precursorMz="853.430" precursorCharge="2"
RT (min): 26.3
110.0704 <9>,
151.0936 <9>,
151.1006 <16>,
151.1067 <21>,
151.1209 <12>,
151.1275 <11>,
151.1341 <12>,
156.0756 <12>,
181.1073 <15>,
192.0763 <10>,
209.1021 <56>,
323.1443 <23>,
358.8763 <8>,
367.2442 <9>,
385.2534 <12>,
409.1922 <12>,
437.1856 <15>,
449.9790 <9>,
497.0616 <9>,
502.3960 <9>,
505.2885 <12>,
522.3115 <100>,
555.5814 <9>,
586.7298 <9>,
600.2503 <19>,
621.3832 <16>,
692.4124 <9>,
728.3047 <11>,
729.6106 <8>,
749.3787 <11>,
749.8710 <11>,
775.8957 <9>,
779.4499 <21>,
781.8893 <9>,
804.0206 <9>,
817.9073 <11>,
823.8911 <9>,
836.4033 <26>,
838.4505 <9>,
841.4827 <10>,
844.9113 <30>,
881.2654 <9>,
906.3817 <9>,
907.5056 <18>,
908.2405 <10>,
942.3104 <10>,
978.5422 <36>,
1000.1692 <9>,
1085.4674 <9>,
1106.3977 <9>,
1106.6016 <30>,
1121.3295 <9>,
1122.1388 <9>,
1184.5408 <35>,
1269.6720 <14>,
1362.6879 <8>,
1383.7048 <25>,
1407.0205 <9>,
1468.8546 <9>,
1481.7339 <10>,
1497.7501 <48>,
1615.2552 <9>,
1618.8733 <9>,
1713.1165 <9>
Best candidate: AHNNYQAQSAVPLRH - 99%
Molecular formula: C73H112N26O22 | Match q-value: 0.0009 | From protein: Alkaline phosphatase, tissue-nonspecific isozyme (ALPL, P05186) | Residues: 437-451 | Organism: Homo sapiens | Observed mass: 1704.845 Da
Assigned peaks: 156.0756 [y1], 522.3115 [y4], 621.3832 [y5], 692.4124 [y6], 779.4499 [y7], 907.5056 [y8], 978.5422 [y9], 1106.6016 [y10], 1269.6720 [y11], 1383.7048 [y12], 1497.7501 [y13], 749.3787 [y13^2], 817.9073 [y14^2], 209.1021 [b2], 323.1443 [b3], 437.1856 [b4], 600.2503 [b5], 728.3047 [b6], 1085.4674 [b10], 1184.5408 [b11], 775.8957 [b14^2], 505.2885 [y4-NH3], 181.1073 [a2], 409.1922 [a4], 844.9113 [prec-NH3^2], 367.2442 [PLR internal], 110.0704 [imm. H], 749.8710 [y13^2+i]

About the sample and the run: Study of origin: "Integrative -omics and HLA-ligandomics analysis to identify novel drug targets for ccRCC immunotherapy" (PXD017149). Sample species: Homo sapiens. The peptides went into the measurement without being digested by a protease. Instrument: LTQ Orbitrap (fragmentation by HCD).